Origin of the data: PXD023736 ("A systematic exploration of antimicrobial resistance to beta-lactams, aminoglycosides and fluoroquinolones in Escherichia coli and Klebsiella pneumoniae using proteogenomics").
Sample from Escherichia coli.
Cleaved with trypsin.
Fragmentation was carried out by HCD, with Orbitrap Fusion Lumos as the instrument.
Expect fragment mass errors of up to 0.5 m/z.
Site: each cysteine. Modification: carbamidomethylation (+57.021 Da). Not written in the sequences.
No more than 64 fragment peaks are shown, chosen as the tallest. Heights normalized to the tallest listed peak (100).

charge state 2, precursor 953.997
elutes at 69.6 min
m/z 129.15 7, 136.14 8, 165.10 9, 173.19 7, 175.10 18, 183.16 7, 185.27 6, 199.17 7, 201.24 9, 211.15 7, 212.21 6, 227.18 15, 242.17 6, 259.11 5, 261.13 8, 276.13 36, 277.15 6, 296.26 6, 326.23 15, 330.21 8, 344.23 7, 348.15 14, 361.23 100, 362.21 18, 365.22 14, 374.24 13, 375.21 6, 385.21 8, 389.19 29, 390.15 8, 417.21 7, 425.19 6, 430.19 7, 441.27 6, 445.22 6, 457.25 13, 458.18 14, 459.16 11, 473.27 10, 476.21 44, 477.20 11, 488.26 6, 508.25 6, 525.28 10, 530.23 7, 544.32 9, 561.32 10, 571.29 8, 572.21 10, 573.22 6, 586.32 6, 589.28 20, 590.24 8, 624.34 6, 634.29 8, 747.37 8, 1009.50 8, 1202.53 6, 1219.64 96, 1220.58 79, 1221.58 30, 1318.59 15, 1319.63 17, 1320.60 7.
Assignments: 136.14 is immonium Y; 173.19 is a2; 175.10 is y1; 183.16 is b2-H2O; 201.24 is b2; 330.21 is b3-H2O; 344.23 is y3-NH3; 348.15 is b3; 361.23 is y3; 362.21 is y3+i; 458.18 is b4-H2O or y4-H2O; 476.21 is y4 or b4; 530.23 is y5-NH3; 561.32 is a5; 571.29 is b5-H2O; 572.21 is b5-NH3; 589.28 is b5; 590.24 is b5+i; 634.29 is y6; 747.37 is y7; 1009.50 is y9; 1202.53 is y11-NH3; 1219.64 is y11; 1220.58 is y11+i; 1318.59 is y12
Peptide call: SLM[Oxidation]QLVPIYVLSAN[Deamidated]GER
Match confidence: 65%
Precursor neutral mass: 1905.979 Da